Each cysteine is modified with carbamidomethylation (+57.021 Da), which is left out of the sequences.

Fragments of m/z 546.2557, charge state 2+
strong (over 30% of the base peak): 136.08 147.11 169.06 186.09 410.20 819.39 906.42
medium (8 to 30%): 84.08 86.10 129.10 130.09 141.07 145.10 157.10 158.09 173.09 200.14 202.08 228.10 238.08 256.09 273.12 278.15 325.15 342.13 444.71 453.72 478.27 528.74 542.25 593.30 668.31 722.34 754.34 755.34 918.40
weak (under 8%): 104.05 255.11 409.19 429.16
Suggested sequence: ANSPEDSLMK - 0.99
Modifications: none
Monoisotopic mass: 1090.4965 Da
Precursor error: +0.3 ppm
Share of listed intensity explained: 76%
Cleavages seen: 7 of 9
Neutral mass: 1090.497 Da
Residues the ladder does not order: A1-N2, S7-L8
Ions assigned: Imm-K-NH3 = 84.08, Imm-L/I = 86.10, Imm-M = 104.05, y1-H2O = 129.10, y1-NH3 = 130.09, y1 = 147.11, a2 = 158.09, b2-NH3 = 169.06, b2 = 186.09, internal NS = 202.08, b3-H2O = 255.11, b3-NH3 = 256.09, b3 = 273.12, y2 = 278.15, internal PED = 342.13, y7++ = 410.20, internal SPED = 429.16, y8-H2O++ = 444.71, y8++ = 453.72, y4 = 478.27, internal PEDSL = 542.25, y5 = 593.30, y6 = 722.34, y7 = 819.39, y8 = 906.42

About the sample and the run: The sample was prepared from Photorhabdus laumondii. Proteins were cut into peptides with trypsin. The instrument was Q Exactive.